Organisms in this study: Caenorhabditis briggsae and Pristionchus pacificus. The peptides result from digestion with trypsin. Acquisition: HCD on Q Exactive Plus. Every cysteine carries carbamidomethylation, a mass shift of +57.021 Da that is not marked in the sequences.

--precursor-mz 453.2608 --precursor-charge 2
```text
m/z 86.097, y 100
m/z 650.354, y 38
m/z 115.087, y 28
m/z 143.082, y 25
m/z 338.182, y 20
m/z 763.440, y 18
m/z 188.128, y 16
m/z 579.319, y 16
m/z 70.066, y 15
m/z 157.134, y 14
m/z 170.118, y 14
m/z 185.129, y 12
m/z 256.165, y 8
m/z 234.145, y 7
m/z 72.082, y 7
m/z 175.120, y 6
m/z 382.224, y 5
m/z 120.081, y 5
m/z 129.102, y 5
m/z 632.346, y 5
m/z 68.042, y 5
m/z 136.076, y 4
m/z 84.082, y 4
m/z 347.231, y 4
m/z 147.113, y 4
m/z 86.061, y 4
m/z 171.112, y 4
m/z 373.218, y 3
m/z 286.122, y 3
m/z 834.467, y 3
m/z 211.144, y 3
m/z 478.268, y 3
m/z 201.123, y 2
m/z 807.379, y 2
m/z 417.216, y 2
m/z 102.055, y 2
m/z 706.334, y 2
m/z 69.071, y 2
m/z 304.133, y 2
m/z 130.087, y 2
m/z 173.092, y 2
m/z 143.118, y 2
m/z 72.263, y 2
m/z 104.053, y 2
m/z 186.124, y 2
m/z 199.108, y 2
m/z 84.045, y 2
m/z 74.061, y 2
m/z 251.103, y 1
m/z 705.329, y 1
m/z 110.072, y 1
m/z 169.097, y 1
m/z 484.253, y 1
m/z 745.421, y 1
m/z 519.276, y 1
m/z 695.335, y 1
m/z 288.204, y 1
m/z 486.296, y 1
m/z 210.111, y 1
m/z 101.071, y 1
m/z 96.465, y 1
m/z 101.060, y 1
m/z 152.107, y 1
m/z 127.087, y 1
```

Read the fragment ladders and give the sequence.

Charge 2+ and m/z 453.2608 put the neutral mass of the precursor at 904.507 Da.

y-ion series, C-terminus onward, starting at 19.018 (water plus a proton):
y1 147.113: +128.095 = K
y2 234.145: +87.032 = S
y3 347.231: +113.086 = L/I
y4 478.268: +131.037 = M
y5 579.319: +101.051 = T
y6 650.354: +71.035 = A
y7 763.440: +113.086 = L/I
y8 834.467: +71.027 = A
From the last y ion to the whole peptide (MH+): 71.05 = A

The b ladder begins at 1.007 (a proton) and is read from the N-terminus:
b2 143.082: +142.075 = tentatively A + A
b3 256.165: +113.083 = L/I

The assignment is AAIATMLSK, and calculation gives its mass as 904.505 Da. The masses do not tell L from I, so that choice is not read from the ladders.

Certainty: very high
Labelled peaks: 147.113: y1 | 234.145: y2 | 347.231: y3 | 478.268: y4 | 579.319: y5 | 650.354: y6 | 763.440: y7 | 382.224: y7^2 | 834.467: y8 | 143.082: b2 | 256.165: b3 | 129.102: y1-H2O | 130.087: y1-NH3 | 632.346: y6-H2O | 745.421: y7-H2O | 373.218: y7-H2O^2 | 115.087: a2 | 157.134: int. AI-CO | 173.092: int. AT | 185.129: int. AI | 201.123: int. LS | 286.122: int. ATM-H2O | 304.133: int. ATM | 417.216: int. IATM | 74.061: T immonium | 84.082: K-NH3 immonium | 86.097: L/I immonium | 104.053: M immonium